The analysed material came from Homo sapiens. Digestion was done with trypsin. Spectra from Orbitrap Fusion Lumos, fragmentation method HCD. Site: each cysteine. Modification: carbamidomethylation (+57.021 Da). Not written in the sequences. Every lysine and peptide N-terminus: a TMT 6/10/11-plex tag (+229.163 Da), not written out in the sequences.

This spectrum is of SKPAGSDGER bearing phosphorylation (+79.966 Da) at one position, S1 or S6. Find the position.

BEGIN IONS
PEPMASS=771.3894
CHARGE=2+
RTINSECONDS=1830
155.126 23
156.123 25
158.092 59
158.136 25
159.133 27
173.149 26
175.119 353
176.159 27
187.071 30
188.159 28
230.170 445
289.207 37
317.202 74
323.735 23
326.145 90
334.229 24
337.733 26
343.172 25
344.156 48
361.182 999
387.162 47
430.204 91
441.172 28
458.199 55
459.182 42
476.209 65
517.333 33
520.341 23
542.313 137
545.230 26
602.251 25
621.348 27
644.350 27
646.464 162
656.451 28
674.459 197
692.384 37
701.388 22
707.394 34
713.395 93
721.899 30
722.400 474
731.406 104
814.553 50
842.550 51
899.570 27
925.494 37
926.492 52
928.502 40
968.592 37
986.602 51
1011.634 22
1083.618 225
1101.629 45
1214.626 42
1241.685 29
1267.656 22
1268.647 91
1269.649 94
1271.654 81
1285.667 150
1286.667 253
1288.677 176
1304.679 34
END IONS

The site is S6, that is, SKPAGS(ph)DGER. The observation of b1 at 317.202, b2 at 674.459 and b4 at 842.550 is consistent with S6 and inconsistent with S1.

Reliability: very strong
Peak labels: y3 (361.18) | precursor-H3PO4^2+ (722.40) | intact tag (230.17) | y1 (175.12) | b7-H3PO4 (1083.62) | b2 (674.46) | a2 (646.46) | b7-H3PO4^2+ (542.31) | b1 (317.20) | y4 (476.21) | y1-NH3 (158.09) | y4-H2O (458.20) | b4 (842.55) | a4 (814.55) | y3-NH3 (344.16) | y4-NH3 (459.18) | b6-H3PO4 (968.59) | a1 (289.21) | int GE (187.07) | b2-H2O (656.45) | b5 (899.57) | y5-H3PO4 (545.23) | y3-H2O (343.17) | y6-H3PO4 (602.25)